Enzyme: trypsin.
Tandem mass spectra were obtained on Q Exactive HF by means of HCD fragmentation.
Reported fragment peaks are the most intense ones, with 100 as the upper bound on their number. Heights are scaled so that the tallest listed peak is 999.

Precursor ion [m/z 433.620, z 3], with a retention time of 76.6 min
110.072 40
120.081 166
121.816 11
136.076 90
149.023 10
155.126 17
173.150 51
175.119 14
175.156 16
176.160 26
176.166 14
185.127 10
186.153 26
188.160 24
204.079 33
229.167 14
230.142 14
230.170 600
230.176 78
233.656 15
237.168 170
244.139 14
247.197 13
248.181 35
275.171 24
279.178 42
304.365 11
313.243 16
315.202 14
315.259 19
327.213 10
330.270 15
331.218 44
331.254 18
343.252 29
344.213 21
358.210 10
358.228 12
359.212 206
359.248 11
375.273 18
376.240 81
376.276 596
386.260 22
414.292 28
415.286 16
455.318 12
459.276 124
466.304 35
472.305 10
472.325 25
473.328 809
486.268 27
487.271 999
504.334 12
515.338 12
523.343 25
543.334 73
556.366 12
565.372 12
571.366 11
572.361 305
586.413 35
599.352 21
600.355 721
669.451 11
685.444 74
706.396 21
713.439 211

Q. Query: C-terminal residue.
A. Lysine, written K.

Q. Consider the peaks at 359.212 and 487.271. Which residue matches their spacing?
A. The step is 128.059; glutamine (Q) has residue mass 128.059 and matches it.

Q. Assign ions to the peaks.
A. 376.276 (y1); 473.328 (y2); 237.168 (y2^2); 586.413 (y3); 359.212 (b1); 487.271 (b2); 600.355 (b3); 713.439 (b4); 359.248 (y1-NH3); 455.318 (y2-H2O); 331.218 (a1); 459.276 (a2); 572.361 (a3); 685.444 (a4); 230.170 (tag ion)

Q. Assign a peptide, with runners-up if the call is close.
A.
1) [+229.1629]-EQLLLPK[+229.1629], probability 0.99

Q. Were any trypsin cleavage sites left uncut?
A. No missed cleavages.

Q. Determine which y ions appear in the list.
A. y1, y2 and y3.

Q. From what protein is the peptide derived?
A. Harmonin (USH1C, Q9Y6N9), residues 382 to 388.

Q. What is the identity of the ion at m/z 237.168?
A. That peak, m/z 237.168, is y2^2: the last 2 residues (PK), charge 2+.